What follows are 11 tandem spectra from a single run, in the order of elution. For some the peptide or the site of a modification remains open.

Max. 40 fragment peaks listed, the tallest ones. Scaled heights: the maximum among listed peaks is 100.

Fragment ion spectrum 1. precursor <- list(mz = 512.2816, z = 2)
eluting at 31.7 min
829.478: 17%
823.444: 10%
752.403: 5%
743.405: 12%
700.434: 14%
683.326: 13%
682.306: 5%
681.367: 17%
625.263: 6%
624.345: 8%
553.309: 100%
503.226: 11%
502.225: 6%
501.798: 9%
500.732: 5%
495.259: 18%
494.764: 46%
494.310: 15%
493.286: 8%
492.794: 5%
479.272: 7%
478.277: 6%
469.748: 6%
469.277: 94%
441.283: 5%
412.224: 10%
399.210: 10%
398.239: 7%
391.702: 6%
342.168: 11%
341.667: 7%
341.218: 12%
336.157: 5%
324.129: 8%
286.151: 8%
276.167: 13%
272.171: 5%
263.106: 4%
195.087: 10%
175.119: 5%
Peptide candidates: not identified

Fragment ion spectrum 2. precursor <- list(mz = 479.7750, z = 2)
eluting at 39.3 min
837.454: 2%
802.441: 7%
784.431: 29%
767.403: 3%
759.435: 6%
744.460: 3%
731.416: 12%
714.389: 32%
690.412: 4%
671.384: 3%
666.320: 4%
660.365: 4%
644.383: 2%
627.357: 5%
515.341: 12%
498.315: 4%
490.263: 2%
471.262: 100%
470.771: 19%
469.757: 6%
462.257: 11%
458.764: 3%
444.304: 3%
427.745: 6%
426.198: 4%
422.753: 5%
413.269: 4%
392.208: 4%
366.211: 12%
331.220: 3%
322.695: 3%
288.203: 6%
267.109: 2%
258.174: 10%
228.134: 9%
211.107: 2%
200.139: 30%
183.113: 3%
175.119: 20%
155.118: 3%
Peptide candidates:
1) NISEAIRR (0.99)
Precursor error: -0.1 ppm
Order not shown by the fragments: none
Peaks accounted for:
837.454: 2% unknown
802.441: 7% unknown
784.431: 29% b7
767.403: 3% b7-NH3
759.435: 6% unknown
744.460: 3% unknown
731.416: 12% y6
714.389: 32% y6-NH3
690.412: 4% unknown
671.384: 3% unknown
666.320: 4% unknown
660.365: 4% unknown
644.383: 2% y5
627.357: 5% y5-NH3
515.341: 12% y4
498.315: 4% y4-NH3
490.263: 2% unknown
471.262: 100% prec-NH3++
470.771: 19% prec-H2O++
469.757: 6% unknown
462.257: 11% unknown
458.764: 3% unknown
444.304: 3% y3
427.745: 6% unknown
426.198: 4% b4-H2O
422.753: 5% y7++
413.269: 4% unknown
392.208: 4% unknown
366.211: 12% y6++
331.220: 3% y2
322.695: 3% y5++
288.203: 6% unknown
267.109: 2% unknown
258.174: 10% y4++
228.134: 9% b2
211.107: 2% b2-NH3
200.139: 30% a2
183.113: 3% unknown
175.119: 20% y1
155.118: 3% unknown

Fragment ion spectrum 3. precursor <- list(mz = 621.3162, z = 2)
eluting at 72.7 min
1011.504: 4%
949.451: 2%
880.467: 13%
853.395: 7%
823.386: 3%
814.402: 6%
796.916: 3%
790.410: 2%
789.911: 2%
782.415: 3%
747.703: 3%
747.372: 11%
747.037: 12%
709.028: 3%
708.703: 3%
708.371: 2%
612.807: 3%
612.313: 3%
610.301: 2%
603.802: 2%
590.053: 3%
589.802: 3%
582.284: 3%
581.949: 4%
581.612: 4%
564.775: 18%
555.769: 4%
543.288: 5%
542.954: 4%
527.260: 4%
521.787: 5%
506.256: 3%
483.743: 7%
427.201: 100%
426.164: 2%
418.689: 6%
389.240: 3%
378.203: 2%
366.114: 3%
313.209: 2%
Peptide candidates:
1) RRDFYDISGL (0.85)
2) something else (0.15)
Precursor error: -1.8 ppm
Order not shown by the fragments: F4-D6
Peaks accounted for:
1011.504: 4% unknown
949.451: 2% b7-NH3
880.467: 13% unknown
853.395: 7% b6
823.386: 3% unknown
814.402: 6% y7
796.916: 3% unknown
790.410: 2% unknown
789.911: 2% unknown
782.415: 3% unknown
747.703: 3% unknown
747.372: 11% unknown
747.037: 12% unknown
709.028: 3% unknown
708.703: 3% unknown
708.371: 2% unknown
612.807: 3% prec-NH3++
612.313: 3% prec-H2O++
610.301: 2% unknown
603.802: 2% unknown
590.053: 3% unknown
589.802: 3% unknown
582.284: 3% unknown
581.949: 4% unknown
581.612: 4% unknown
564.775: 18% unknown
555.769: 4% b9++
543.288: 5% unknown
542.954: 4% unknown
527.260: 4% b8++
521.787: 5% unknown
506.256: 3% unknown
483.743: 7% b7++
427.201: 100% b6++
426.164: 2% DFY internal
418.689: 6% b6-NH3++
389.240: 3% y4
378.203: 2% unknown
366.114: 3% unknown
313.209: 2% b2

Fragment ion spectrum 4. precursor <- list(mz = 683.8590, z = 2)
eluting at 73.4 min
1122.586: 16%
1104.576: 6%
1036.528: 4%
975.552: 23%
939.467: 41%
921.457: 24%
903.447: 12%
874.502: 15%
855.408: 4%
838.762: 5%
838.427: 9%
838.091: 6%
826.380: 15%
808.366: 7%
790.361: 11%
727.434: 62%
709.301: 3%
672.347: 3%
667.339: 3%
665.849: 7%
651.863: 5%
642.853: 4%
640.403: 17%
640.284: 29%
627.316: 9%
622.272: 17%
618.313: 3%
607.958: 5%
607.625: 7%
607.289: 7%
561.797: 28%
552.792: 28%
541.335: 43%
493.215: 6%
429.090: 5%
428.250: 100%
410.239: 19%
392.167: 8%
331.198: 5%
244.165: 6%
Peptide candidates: not identified

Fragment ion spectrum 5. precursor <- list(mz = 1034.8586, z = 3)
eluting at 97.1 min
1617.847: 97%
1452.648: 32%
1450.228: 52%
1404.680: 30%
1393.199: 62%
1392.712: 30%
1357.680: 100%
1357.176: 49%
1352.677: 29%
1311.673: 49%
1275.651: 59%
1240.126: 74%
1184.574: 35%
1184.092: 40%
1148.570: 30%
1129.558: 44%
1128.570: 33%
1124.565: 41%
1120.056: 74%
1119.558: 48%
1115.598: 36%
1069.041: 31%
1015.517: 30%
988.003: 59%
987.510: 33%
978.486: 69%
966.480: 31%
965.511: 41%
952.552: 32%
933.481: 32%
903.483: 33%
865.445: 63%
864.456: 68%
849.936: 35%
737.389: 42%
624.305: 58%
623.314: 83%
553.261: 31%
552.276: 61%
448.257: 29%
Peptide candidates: not identified

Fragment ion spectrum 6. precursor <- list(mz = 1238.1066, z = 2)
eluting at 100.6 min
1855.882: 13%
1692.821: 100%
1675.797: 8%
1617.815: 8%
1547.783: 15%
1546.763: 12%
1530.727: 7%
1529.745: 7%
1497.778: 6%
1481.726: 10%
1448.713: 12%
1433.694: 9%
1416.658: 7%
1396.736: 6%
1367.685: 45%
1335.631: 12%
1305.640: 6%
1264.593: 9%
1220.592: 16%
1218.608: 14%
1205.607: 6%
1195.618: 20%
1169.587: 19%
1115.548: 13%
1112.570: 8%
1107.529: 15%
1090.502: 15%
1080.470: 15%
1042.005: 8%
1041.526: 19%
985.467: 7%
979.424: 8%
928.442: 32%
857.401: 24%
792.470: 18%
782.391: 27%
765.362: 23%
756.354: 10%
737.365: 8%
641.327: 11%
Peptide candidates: not identified

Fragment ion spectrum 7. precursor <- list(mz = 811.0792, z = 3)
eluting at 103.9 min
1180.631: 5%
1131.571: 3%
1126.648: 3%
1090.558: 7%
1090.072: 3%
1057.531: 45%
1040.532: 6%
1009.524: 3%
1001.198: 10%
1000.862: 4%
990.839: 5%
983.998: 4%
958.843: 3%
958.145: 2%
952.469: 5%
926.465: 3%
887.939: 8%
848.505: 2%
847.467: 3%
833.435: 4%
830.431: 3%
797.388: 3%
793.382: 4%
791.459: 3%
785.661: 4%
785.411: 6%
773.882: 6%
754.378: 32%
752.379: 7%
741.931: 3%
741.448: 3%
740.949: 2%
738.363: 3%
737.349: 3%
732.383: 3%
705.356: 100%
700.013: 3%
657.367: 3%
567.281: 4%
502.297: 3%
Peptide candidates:
1) GLFPLEDLPLTGLSPDYGHFSR (0.60)
2) something else (0.40)
Peaks accounted for:
1180.631: 5% unknown
1131.571: 3% unknown
1126.648: 3% unknown
1090.558: 7% unknown
1090.072: 3% unknown
1057.531: 45% y19++
1040.532: 6% unknown
1009.524: 3% unknown
1001.198: 10% unknown
1000.862: 4% unknown
990.839: 5% unknown
983.998: 4% unknown
958.843: 3% unknown
958.145: 2% unknown
952.469: 5% y17++
926.465: 3% unknown
887.939: 8% y16++
848.505: 2% unknown
847.467: 3% unknown
833.435: 4% unknown
830.431: 3% y15++
797.388: 3% unknown
793.382: 4% unknown
791.459: 3% unknown
785.661: 4% unknown
785.411: 6% unknown
773.882: 6% y14++
754.378: 32% b7-H2O
752.379: 7% unknown
741.931: 3% unknown
741.448: 3% unknown
740.949: 2% unknown
738.363: 3% unknown
737.349: 3% unknown
732.383: 3% unknown
705.356: 100% y19+++
700.013: 3% unknown
657.367: 3% b6
567.281: 4% unknown
502.297: 3% unknown

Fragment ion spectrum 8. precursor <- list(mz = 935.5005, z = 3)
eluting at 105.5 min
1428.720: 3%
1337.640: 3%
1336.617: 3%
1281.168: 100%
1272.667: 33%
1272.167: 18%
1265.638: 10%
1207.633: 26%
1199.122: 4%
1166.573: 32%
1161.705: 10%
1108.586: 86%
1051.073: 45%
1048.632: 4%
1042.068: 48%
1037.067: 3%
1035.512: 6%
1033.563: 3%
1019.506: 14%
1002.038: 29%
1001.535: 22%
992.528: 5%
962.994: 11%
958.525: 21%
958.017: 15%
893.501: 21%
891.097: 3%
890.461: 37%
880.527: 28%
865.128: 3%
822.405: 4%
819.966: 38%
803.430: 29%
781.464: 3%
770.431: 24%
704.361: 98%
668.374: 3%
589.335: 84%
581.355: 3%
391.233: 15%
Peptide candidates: no confident match

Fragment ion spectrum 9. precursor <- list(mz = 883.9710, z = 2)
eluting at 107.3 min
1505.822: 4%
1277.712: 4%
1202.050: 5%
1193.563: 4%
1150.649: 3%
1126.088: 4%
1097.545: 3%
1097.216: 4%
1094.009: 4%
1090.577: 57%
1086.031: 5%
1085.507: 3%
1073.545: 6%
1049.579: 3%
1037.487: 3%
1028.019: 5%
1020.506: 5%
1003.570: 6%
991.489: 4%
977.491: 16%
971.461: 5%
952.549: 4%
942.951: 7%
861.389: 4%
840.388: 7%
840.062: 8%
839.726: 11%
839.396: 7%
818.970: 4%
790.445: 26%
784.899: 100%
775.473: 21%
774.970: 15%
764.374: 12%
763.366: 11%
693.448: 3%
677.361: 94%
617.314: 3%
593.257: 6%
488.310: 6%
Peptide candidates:
1) VVPFCAFNVIPELYR (0.85)
2) something else (0.15)
Precursor error: +2.8 ppm
Order not shown by the fragments: P3-A6, N8-V9, P11-R15
Peaks accounted for:
1505.822: 4% unknown
1277.712: 4% unknown
1202.050: 5% unknown
1193.563: 4% unknown
1150.649: 3% unknown
1126.088: 4% unknown
1097.545: 3% unknown
1097.216: 4% unknown
1094.009: 4% unknown
1090.577: 57% b10
1086.031: 5% unknown
1085.507: 3% unknown
1073.545: 6% b10-NH3
1049.579: 3% unknown
1037.487: 3% unknown
1028.019: 5% unknown
1020.506: 5% unknown
1003.570: 6% unknown
991.489: 4% unknown
977.491: 16% b9
971.461: 5% unknown
952.549: 4% unknown
942.951: 7% unknown
861.389: 4% b8-NH3
840.388: 7% unknown
840.062: 8% unknown
839.726: 11% unknown
839.396: 7% unknown
818.970: 4% unknown
790.445: 26% y6
784.899: 100% y13++
775.473: 21% unknown
774.970: 15% unknown
764.374: 12% b7
763.366: 11% unknown
693.448: 3% unknown
677.361: 94% y5
617.314: 3% b6
593.257: 6% unknown
488.310: 6% unknown

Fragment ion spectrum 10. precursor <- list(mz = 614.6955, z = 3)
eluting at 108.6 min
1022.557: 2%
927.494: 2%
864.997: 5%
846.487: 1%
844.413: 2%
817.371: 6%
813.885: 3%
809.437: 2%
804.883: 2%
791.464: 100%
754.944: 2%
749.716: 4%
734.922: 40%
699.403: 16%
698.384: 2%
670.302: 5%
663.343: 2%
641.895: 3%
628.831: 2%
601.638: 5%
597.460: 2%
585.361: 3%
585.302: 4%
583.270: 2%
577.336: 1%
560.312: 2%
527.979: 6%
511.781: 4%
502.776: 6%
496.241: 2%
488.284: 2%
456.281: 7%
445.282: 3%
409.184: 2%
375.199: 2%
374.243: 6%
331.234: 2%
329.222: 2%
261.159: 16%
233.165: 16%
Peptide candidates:
1) LFIADIPAETLRELKL (0.90)
Precursor error: -0.8 ppm
Order not shown by the fragments: I6-L16
Peaks accounted for:
1022.557: 2% unknown
927.494: 2% unknown
864.997: 5% y15++
846.487: 1% unknown
844.413: 2% unknown
817.371: 6% unknown
813.885: 3% unknown
809.437: 2% unknown
804.883: 2% unknown
791.464: 100% y14++
754.944: 2% unknown
749.716: 4% unknown
734.922: 40% y13++
699.403: 16% y12++
698.384: 2% unknown
670.302: 5% unknown
663.343: 2% unknown
641.895: 3% y11++
628.831: 2% unknown
601.638: 5% unknown
597.460: 2% unknown
585.361: 3% unknown
585.302: 4% unknown
583.270: 2% unknown
577.336: 1% unknown
560.312: 2% b5
527.979: 6% y14+++
511.781: 4% unknown
502.776: 6% unknown
496.241: 2% unknown
488.284: 2% unknown
456.281: 7% unknown
445.282: 3% b4
409.184: 2% unknown
375.199: 2% unknown
374.243: 6% b3
331.234: 2% unknown
329.222: 2% unknown
261.159: 16% b2
233.165: 16% a2

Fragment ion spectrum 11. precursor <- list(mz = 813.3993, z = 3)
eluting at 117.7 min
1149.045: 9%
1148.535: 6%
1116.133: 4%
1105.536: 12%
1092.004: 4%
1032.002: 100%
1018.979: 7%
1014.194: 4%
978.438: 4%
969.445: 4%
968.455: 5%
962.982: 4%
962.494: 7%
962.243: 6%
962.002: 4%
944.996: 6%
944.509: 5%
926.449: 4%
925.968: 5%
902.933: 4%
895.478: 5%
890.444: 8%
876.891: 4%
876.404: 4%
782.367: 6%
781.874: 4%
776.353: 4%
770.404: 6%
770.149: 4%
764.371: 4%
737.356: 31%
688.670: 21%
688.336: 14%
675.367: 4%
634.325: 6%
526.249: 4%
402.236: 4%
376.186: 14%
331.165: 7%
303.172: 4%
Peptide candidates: no peptide assigned

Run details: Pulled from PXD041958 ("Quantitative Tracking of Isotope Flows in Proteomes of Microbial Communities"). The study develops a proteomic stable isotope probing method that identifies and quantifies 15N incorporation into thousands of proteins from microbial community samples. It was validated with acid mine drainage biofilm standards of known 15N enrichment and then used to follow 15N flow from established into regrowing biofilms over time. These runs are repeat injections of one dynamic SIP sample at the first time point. Chemoautotrophic acid mine drainage biofilms grown in laboratory bioreactors with (15NH4)2SO4 as nitrogen source; whole-cell protein extract digested and analysed by LC-MS/MS on an LTQ Orbitrap Velos with Orbitrap MS2. Conditions of this sample: organism: acid mine drainage microbial community; material: biofilm; time: time point 0; setting: laboratory bioreactor, 40 °C, aerobic. Enzyme used for proteolysis: trypsin. Acquisition details: instrument LTQ Orbitrap Velos, fragmentation CID.